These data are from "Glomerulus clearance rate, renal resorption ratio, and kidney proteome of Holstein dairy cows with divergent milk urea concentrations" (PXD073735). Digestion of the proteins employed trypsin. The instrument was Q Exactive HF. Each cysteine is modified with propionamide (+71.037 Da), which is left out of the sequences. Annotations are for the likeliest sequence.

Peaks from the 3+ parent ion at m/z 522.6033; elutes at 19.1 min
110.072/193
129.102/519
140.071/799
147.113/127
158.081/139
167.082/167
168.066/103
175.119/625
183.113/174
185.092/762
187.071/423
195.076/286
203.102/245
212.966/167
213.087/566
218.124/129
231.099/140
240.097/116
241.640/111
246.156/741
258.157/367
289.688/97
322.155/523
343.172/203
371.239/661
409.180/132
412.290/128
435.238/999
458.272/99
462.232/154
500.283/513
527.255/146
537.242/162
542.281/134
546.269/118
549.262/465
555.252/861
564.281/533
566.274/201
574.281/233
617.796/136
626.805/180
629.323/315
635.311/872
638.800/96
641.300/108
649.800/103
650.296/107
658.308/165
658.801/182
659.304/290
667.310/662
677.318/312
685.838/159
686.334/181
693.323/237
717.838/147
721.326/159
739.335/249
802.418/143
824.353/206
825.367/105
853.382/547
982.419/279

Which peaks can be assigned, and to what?
| m/z | ion |
|---|---|
| 175.119 | y1+ |
| 246.156 | y2+ |
| 462.232 | y4+ |
| 549.262 | y5+ |
| 677.318 | y6+ |
| 824.353 | y7+ |
| 412.290 | b4+ |
| 343.172 | y3-H2O+ |
| 659.304 | y6-H2O+ |

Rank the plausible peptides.
KVLATTQM[+15.9949]QSTDAR
Match confidence: very strong, 99%

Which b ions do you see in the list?
b4.

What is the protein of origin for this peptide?
Aminopeptidase N (ANPEP, P79098), residues 202 to 215; it is shared, with other genes numbering 2.

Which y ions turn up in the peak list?
y1, y2, y4, y5, y6 and y7.

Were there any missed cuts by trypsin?
1, after K1.